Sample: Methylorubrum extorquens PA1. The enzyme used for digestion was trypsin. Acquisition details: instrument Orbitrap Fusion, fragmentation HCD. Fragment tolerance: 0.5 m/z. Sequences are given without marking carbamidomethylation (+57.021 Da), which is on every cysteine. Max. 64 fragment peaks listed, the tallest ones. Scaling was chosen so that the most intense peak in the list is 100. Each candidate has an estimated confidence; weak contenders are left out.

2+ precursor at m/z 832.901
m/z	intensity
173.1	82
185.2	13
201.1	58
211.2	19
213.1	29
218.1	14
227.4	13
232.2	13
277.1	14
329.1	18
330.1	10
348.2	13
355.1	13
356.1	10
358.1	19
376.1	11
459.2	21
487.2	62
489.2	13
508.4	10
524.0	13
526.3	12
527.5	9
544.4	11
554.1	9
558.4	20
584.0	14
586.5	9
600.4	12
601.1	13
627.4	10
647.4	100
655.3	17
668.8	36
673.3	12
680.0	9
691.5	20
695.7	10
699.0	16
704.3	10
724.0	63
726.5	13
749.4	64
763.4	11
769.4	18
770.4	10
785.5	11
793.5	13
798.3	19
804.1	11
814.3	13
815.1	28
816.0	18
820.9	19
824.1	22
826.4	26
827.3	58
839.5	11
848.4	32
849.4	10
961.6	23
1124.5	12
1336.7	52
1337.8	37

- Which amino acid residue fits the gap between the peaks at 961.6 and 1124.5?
  The spacing comes out at 162.9. That corresponds to tyrosine (Y), residue mass 163.1.

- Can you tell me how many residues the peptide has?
  Residues: 14.

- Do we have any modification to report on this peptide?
  Nope.

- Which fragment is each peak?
    232.2 y2
  749.4 y6
  848.4 y7
  961.6 y8
  1124.5 y9
  1336.7 y11
  668.8 y11++
  201.1 b2
  329.1 b3
  704.3 b6
  459.2 y4-NH3
  724.0 y12-H2O++
  173.1 a2
  824.1 precursor-H2O++
  849.4 y7 iso1
  1337.8 y11 iso1

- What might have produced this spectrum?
  SIQPDYLVCLEDGR
Assignment confidence: high

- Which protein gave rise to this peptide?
  Transcriptional regulatory protein mucR (mucR, A0A2N9AZ28), residues 80 to 93 (other genes whose proteins hold it: 2).

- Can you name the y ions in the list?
  y2, y6, y7, y8, y9 and y11.